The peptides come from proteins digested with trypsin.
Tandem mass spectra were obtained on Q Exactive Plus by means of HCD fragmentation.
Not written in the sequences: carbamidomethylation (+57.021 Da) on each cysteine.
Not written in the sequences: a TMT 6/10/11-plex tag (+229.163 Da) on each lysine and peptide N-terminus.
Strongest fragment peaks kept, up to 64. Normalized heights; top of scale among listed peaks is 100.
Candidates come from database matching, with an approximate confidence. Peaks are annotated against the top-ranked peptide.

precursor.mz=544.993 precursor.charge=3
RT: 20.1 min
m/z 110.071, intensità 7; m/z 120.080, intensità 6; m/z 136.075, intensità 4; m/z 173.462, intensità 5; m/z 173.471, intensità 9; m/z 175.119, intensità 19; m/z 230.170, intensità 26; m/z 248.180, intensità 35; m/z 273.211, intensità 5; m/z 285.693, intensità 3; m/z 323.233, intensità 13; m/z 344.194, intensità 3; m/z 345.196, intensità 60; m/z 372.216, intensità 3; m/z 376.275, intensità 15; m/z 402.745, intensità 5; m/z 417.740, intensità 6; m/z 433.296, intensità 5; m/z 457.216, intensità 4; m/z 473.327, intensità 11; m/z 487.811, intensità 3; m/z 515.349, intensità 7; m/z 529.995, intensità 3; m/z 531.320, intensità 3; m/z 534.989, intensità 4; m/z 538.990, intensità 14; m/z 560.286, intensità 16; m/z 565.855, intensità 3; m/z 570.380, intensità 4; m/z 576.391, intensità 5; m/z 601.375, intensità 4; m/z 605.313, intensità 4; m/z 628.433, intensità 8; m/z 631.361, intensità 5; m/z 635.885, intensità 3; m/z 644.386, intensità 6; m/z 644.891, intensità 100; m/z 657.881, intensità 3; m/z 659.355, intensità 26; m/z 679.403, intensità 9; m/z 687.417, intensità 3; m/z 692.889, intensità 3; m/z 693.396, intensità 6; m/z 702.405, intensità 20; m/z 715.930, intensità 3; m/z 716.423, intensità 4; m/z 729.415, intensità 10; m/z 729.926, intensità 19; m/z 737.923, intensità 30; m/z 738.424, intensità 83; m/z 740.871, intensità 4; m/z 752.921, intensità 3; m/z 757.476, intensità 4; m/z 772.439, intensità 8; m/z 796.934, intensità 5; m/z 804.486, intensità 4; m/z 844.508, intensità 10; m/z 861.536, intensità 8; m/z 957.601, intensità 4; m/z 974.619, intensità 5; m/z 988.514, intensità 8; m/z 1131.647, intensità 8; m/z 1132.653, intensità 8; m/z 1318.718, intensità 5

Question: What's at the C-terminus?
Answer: Arginine, written R.

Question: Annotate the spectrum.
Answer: 175.119 (y1) | 230.170 (intact tag) | 323.233 (y3++) | 345.196 (b1) | 487.811 (y6++) | 515.349 (y2-NH3) | 538.990 (precursor-H2O+++) | 560.286 (b4) | 565.855 (y8++) | 601.375 (y9++) | 628.433 (y3-NH3) | 631.361 (a5) | 635.885 (y10-H2O++) | 644.891 (y10++) | 659.355 (b5) | 729.926 (b10++) | 757.476 (y4-NH3) | 772.439 (b6) | 844.508 (y5-NH3) | 861.536 (y5) | 974.619 (y6) | 988.514 (b8)

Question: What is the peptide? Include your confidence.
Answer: N(deam)SAGVLSEIKR
Assignment confidence: 0.99

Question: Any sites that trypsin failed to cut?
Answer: The count is 1, after K10.

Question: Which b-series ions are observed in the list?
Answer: b1, b4, b5, b6, b8 and b10.